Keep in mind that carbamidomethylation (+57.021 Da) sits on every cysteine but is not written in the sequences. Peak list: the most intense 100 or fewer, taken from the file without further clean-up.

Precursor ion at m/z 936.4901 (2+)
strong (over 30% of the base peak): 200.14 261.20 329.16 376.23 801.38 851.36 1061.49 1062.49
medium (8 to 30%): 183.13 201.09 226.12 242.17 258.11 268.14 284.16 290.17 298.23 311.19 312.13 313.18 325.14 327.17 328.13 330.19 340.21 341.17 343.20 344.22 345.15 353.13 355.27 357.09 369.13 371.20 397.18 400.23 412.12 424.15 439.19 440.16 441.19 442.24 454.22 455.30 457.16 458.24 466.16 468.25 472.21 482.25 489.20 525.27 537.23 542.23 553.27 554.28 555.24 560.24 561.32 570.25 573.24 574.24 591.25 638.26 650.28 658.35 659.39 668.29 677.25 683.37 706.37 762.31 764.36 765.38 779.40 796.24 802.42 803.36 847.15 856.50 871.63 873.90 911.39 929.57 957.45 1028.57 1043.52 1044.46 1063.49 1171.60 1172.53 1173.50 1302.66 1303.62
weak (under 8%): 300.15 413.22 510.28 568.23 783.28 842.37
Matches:
1. AQEAGILQPISSSTLN(+0.98)NK	80%
2. AQEAGILQPISSSTLNN(+0.98)K	15%
These differ only in where the modification sits.
Protein match: Extracellular solute-binding protein, family 1 (Tery_3377, Q10Z45); Residues: 99-116; Species: Trichodesmium erythraeum; Measured neutral mass: 1870.966 Da
Annotation (best match):
- 183.13: b(2)-NH3
- 200.14: b(2)
- 261.20: y(2)
- 311.19: b(3)-H2O
- 312.13: b(3)-NH3
- 329.16: b(3)
- 376.23: y(3)
- 400.23: b(4)
- 439.19: b(5)-H2O
- 457.16: b(5)
- 472.21: y(4)-NH3
- 489.20: y(4)
- 542.23: a(6)
- 553.27: b(6)-NH3
- 570.25: b(6)
- 573.24: y(5)-NH3
- 677.25: y(6)
- 683.37: b(7)
- 764.36: y(7)
- 783.28: a(8)
- 851.36: y(8)
- 1043.52: y(10)-H2O
- 1061.49: y(10)
- 1062.49: y(10) iso1
- 1171.60: y(11)-H2O
- 1172.53: y(11)-NH3
- 1173.50: y(11)-NH3 iso1
- 1302.66: y(12)
- 1303.62: y(12) iso1

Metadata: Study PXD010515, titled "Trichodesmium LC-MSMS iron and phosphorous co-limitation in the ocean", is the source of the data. Biological source: Trichodesmium erythraeum IMS101. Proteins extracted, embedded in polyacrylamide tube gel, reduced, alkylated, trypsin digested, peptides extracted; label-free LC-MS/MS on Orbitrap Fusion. Sample conditions: strain: IMS101. For digestion, trypsin was used. Instrument | Orbitrap Fusion. MS2 resolution: low (0.5 m/z tolerance).